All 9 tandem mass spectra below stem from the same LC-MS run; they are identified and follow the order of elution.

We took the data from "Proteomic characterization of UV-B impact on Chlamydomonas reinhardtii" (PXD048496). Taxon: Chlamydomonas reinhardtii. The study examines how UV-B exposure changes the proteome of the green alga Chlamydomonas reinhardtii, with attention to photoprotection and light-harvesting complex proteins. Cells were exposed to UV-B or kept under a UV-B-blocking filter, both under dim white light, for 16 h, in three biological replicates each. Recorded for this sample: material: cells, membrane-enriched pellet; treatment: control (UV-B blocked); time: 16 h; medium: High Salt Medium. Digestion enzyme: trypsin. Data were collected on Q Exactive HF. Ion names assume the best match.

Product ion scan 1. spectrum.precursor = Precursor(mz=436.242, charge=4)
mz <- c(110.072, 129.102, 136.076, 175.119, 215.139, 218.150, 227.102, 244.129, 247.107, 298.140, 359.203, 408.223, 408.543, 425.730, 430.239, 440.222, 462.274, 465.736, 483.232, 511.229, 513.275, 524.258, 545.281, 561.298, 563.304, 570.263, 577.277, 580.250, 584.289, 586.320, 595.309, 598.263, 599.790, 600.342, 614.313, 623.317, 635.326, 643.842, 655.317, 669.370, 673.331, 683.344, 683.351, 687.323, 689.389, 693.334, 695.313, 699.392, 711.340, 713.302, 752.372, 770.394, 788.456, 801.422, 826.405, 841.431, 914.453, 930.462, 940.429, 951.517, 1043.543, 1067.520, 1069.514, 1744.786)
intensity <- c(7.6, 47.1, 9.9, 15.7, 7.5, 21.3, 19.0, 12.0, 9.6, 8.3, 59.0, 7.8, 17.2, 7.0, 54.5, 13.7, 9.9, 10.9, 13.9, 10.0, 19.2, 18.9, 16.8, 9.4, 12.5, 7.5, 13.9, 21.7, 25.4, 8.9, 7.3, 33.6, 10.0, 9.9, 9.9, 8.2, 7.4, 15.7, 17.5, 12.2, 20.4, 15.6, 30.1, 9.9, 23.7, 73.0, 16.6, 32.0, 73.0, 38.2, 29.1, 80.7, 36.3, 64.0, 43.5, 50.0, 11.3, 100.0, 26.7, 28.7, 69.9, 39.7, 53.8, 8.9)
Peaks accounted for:
m/z 218.150: y2 +AK
m/z 586.320: y5 +RPD
m/z 801.422: y7 +TN
m/z 930.462: y8 +E
m/z 465.736: y8++
m/z 1043.543: y9 +I
m/z 643.842: y12++ +SGV
m/z 600.342: b6
m/z 699.392: b7 +V
m/z 129.102: y1-H2O
m/z 683.344: y6-NH3
m/z 563.304: y10-NH3++
m/z 635.326: y12-NH3++
m/z 513.275: b10-NH3++
m/z 244.129: int VSG
m/z 440.222: int RPDA
m/z 483.232: int NRPD
Rank 1: IDKVSGVIETNRPDAK
P(correct): 90%
Monoisotopic mass: 1740.9370 Da; Residues whose order the peaks leave open: I1-V4, S5-G6, T10-N11, R12-D14, A15-K16

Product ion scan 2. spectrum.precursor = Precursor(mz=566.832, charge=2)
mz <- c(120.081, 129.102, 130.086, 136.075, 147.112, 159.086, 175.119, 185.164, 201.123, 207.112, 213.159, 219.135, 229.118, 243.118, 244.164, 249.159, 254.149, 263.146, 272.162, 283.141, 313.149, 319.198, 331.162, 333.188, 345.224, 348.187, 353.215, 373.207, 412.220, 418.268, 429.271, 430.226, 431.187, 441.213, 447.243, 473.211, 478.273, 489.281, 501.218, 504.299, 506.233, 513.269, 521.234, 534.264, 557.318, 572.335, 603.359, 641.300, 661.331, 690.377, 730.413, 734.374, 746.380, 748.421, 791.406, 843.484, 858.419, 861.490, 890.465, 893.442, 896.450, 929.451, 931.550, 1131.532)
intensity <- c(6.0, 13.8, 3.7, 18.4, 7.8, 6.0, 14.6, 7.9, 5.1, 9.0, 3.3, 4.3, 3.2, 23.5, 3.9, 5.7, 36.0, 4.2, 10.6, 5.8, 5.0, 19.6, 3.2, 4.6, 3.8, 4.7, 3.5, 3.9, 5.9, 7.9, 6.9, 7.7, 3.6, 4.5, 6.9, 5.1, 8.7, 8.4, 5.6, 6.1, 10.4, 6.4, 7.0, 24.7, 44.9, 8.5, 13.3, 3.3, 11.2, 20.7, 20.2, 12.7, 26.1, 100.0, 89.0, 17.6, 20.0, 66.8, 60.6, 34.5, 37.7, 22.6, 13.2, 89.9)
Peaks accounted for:
m/z 147.112: y1 +K
m/z 319.198: y3 +TA
m/z 418.268: y4 +V
m/z 748.421: y8
m/z 861.490: y9 +L
m/z 272.162: b3 +GTI
m/z 129.102: y1-H2O
m/z 130.086: y1-NH3
m/z 201.123: y2-NH3
m/z 572.335: y6-H2O
m/z 730.413: y8-H2O
m/z 843.484: y9-H2O
m/z 254.149: b3-H2O
m/z 244.164: a3
m/z 331.162: int GTTA
m/z 373.207: int LGTT
Rank 1: GTILGTTAVTAK
P(correct): 90%
Monoisotopic mass: 1131.6499 Da; Residues whose order the peaks leave open: G1-I3, G5-A8, T10-A11

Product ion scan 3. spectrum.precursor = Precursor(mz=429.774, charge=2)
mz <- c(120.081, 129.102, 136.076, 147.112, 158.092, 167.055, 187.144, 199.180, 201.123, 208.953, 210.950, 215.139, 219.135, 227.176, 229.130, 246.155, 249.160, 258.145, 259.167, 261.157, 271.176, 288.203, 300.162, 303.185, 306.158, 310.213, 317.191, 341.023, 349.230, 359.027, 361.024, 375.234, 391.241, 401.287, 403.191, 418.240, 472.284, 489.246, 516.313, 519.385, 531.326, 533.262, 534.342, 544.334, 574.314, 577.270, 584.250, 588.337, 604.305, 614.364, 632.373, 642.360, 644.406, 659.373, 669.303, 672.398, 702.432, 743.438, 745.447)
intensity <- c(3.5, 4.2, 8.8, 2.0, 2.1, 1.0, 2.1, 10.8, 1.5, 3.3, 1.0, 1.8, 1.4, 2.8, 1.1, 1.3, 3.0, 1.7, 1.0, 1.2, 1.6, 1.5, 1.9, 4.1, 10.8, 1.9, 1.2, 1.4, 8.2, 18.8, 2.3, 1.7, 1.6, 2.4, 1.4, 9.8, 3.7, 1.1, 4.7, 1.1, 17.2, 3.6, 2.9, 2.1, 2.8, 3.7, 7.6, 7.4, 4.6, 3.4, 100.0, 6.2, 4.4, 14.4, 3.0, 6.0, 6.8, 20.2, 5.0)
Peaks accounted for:
m/z 246.155: y2 +AR
m/z 317.191: y3 +A
m/z 418.240: y4 +T
m/z 531.326: y5 +L
m/z 632.373: y6 +T
m/z 745.447: y7 +I
m/z 227.176: b2 +LI
m/z 158.092: y1-NH3
m/z 229.130: y2-NH3
m/z 300.162: y3-NH3
m/z 614.364: y6-H2O
m/z 310.213: b3-H2O
m/z 199.180: a2
m/z 187.144: int IT-CO
m/z 215.139: int IT
Rank 1: LITLTAAR
P(correct): 99%
Monoisotopic mass: 857.5335 Da; Residues whose order the peaks leave open: A7-R8

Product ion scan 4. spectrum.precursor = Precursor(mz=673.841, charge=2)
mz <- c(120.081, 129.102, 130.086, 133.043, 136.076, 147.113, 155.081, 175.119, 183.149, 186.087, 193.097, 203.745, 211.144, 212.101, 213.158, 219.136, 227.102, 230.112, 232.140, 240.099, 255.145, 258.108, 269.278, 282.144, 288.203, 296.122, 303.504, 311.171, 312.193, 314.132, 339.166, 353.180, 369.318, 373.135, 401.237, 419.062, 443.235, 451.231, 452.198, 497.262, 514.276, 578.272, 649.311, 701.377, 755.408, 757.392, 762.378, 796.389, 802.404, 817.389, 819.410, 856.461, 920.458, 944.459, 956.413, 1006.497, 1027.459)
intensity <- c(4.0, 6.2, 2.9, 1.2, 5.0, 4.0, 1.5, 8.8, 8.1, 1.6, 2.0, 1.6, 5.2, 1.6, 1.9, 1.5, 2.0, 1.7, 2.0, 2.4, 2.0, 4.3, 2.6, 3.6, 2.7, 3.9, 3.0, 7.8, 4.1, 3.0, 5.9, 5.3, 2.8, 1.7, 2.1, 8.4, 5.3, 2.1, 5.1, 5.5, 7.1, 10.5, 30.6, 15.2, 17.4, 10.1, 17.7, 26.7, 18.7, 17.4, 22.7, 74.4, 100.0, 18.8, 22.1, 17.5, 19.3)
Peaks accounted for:
m/z 175.119: y1 +R
m/z 578.272: y5
m/z 649.311: y6 +A
m/z 762.378: y7 +L
m/z 819.410: y8 +G
m/z 920.458: y9 +T
m/z 314.132: b3 +DTP
m/z 443.235: y4-CH4SO
m/z 755.408: y8-CH4SO
m/z 856.461: y9-CH4SO
m/z 296.122: b3-H2O
Rank 1: DTPITGLAAAM[Oxidation]NR
P(correct): 99%
Monoisotopic mass: 1345.6660 Da; Residues whose order the peaks leave open: D1-P3, A9-N12

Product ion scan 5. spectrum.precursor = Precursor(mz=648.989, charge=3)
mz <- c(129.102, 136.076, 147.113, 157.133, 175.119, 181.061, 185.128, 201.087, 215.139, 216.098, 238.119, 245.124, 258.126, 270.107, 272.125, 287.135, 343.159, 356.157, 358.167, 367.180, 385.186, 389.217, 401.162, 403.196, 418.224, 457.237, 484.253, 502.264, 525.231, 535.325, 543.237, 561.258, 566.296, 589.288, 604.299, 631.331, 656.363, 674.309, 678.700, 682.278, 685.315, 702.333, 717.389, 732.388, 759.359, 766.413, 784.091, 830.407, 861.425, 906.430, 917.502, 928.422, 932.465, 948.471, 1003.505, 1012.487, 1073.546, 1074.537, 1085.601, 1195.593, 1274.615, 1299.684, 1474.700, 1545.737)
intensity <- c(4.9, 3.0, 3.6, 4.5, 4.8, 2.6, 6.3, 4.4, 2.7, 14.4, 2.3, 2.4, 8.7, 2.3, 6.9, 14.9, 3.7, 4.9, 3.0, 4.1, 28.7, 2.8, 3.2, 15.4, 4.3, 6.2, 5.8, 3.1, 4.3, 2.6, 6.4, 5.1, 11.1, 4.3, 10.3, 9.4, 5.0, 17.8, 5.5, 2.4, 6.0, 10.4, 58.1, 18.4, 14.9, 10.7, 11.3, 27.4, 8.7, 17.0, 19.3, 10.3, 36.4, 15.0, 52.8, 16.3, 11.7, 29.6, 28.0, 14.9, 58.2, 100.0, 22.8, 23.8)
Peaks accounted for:
m/z 147.113: y1 +K
m/z 418.224: y4 +AAE
m/z 604.299: y6 +GE
m/z 732.388: y7 +K
m/z 861.425: y8 +E
m/z 932.465: y9 +A
m/z 1003.505: y10 +A
m/z 502.264: y10++
m/z 1074.537: y11 +A
m/z 1274.615: y13 +AE
m/z 702.333: y14++ +E
m/z 1474.700: y15 +A
m/z 1545.737: y16 +A
m/z 216.098: b2 +SQ
m/z 287.135: b3 +A
m/z 129.102: y1-H2O
m/z 270.107: b3-NH3
m/z 272.125: int AAE
m/z 343.159: int AAEA
Rank 1: SQALAAEAEAAAEKGEAAEK
P(correct): 99%
Monoisotopic mass: 1943.9436 Da; Residues whose order the peaks leave open: S1-Q2, A8-E9, G15-E16, A17-E19

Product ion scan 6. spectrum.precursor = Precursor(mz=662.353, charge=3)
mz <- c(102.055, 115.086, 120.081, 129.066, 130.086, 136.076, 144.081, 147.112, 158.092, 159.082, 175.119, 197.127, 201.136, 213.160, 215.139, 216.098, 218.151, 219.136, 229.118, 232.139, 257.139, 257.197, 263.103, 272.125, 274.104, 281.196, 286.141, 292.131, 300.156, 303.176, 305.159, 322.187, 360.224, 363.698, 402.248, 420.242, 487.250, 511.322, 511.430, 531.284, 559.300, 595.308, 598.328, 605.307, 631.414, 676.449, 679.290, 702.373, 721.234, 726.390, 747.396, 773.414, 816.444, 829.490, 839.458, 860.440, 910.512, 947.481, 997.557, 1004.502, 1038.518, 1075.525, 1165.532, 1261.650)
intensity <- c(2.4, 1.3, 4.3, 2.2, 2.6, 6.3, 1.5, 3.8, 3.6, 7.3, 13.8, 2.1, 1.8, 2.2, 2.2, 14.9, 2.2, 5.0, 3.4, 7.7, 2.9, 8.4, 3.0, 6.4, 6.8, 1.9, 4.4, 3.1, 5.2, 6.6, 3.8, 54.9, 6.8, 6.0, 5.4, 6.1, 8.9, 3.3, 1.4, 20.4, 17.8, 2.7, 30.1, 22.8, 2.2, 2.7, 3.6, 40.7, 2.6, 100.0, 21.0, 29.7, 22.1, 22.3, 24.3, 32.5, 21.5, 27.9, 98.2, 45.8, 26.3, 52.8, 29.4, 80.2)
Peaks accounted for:
m/z 175.119: y1 +R
m/z 232.139: y2 +G
m/z 303.176: y3 +A
m/z 402.248: y4 +V
m/z 531.284: y5 +E
m/z 773.414: y7 +LE
m/z 860.440: y8 +S
m/z 947.481: y9 +S
m/z 1004.502: y10 +G
m/z 1075.525: y11 +A
m/z 598.328: b5
m/z 726.390: b6 +Q
m/z 363.698: b6++
m/z 839.458: b7 +L
m/z 420.242: b7++
m/z 910.512: b8 +A
m/z 158.092: y1-NH3
m/z 257.139: y5-H2O++
m/z 120.081: b2-NH3++
m/z 129.066: int AG
m/z 213.160: int VI
m/z 216.098: int AGS
m/z 229.118: int EV
m/z 300.156: int EVA
m/z 102.055: E immonium
Rank 1: RVINDQLAAGSSLEEVAGR
P(correct): 99%
Monoisotopic mass: 1984.0338 Da; Residues whose order the peaks leave open: R1-D5, L13-E14

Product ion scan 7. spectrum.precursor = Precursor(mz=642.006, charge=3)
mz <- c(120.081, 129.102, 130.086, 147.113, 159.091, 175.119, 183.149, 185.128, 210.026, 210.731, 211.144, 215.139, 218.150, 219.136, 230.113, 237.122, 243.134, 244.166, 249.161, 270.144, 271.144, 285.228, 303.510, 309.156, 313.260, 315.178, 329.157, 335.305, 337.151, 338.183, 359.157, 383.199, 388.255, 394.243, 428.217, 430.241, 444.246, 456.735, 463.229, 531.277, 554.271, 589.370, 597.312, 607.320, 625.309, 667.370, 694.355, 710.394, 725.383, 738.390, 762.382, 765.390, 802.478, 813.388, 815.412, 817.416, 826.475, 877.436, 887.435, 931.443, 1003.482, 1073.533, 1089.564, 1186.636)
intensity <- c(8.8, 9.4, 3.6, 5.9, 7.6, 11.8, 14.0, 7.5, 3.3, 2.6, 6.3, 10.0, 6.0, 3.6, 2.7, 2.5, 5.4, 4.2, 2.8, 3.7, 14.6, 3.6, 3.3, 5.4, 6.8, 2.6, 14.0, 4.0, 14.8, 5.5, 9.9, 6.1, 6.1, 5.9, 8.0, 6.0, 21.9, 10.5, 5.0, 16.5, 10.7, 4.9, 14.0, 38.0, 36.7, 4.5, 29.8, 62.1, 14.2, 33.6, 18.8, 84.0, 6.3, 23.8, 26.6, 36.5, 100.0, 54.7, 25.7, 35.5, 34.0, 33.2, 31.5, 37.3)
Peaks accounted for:
m/z 175.119: y1 +R
m/z 607.320: y5
m/z 694.355: y6 +S
m/z 765.390: y7 +A
m/z 383.199: y7++
m/z 1089.564: y11
m/z 329.157: b3 +RGD
m/z 554.271: b6 +PAG
m/z 625.309: b7 +A
m/z 738.390: b8 +L
m/z 597.312: a7
m/z 710.394: a8
m/z 309.156: int PGPG
m/z 120.081: F immonium
Rank 1: RGDPAGALPGPGLASPSFTR
P(correct): 90%
Monoisotopic mass: 1922.9963 Da; Residues whose order the peaks leave open: R1-D3, P4-G6, G10-L13, P16-T19

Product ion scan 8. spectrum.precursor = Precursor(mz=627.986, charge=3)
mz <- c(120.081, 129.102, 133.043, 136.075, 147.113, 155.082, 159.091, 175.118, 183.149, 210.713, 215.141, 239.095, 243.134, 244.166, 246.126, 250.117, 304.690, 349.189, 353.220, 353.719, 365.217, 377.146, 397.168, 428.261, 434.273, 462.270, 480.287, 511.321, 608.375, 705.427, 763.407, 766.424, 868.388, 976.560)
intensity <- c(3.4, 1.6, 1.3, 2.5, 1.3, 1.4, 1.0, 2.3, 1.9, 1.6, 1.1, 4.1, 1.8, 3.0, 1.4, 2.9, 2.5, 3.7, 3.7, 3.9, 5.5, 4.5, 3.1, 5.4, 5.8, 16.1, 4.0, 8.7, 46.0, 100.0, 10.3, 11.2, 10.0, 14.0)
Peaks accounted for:
m/z 147.113: y1 +K
m/z 244.166: y2 +P
m/z 511.321: y5 +PGL
m/z 608.375: y6 +P
m/z 304.690: y6++
m/z 705.427: y7 +P
m/z 353.220: y7++
m/z 129.102: y1-H2O
m/z 155.082: int PG
m/z 243.134: int LE
m/z 349.189: int PPPG
m/z 365.217: int PPGL
m/z 462.270: int PPPGL
m/z 133.043: C(cam) immonium
Rank 1: GC[Carbamidomethyl]TTLEELC[Carbamidomethyl]IPPPGLPK
P(correct): 90%
Monoisotopic mass: 1880.9376 Da; Residues whose order the peaks leave open: G1-I10, P13-L15

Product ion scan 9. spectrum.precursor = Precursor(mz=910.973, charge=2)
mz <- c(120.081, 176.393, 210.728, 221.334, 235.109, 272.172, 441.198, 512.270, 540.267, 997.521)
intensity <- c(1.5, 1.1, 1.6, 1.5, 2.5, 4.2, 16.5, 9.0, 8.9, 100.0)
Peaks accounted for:
m/z 272.172: y2 +PR
m/z 997.521: y9
m/z 441.198: b4
m/z 540.267: b5 +V
m/z 512.270: a5
Rank 1: [Gln->pyro-Glu]-QTLDVANVPVDSVVEPR
P(correct): 90%
Monoisotopic mass: 1819.9316 Da; Residues whose order the peaks leave open: Q1-D4, A6-V8, P9-E15, P16-R17